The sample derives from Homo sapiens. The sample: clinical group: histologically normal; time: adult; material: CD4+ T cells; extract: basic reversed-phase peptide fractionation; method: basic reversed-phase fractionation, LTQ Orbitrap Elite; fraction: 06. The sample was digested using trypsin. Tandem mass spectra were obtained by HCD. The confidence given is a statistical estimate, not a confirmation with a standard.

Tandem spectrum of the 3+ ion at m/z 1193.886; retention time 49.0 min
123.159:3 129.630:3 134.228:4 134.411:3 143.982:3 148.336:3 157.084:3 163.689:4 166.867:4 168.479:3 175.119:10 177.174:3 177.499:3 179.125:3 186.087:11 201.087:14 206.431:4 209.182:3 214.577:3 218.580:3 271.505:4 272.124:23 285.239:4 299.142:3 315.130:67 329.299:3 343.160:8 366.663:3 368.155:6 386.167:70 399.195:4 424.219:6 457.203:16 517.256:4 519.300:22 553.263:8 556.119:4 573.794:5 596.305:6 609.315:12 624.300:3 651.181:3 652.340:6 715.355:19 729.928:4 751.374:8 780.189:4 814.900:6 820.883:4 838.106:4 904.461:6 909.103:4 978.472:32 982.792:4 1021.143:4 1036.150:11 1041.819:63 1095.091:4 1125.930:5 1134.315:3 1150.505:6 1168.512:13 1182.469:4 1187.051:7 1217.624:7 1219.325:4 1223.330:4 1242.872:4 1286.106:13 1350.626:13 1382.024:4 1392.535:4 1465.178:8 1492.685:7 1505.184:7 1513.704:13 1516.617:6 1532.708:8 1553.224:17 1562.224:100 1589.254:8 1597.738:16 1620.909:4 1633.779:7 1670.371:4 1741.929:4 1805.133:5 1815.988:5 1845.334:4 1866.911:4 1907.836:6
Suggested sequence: (carb)-AAEAAPPTQEAQGETEPTEQAPDALEQAADTSRR (prob. 0.99)
Molecular formula: C145H231N45O61
Calculated mass: 3578.6357 Da
Explained intensity: 62%
Backbone bonds with an ion: 17 of 33
Fragment ions: 175.119 (y1); 186.087 (b2); 201.087 (int. AE); 272.124 (int. AEA); 315.130 (b3); 343.160 (int. AEAA); 368.155 (b4-18); 386.167 (b4); 424.219 (int. PPTQ); 457.203 (b5); 517.256 (y9(2+)); 519.300 (y4); 553.263 (int. PPTQE); 573.794 (y10(2+)); 609.315 (y11(2+)); 624.300 (int. PPTQEA); 715.355 (y13(2+)); 814.900 (y15(2+)); 904.461 (y8); 978.472 (y18(2+)); 1217.624 (y11); 1286.106 (y24(2+)); 1350.626 (y25(2+)); 1465.178 (y27(2+)); 1505.184 (y28-17(2+)); 1513.704 (y28(2+)); 1553.224 (y29-18(2+)); 1562.224 (y29(2+)); 1597.738 (y30(2+))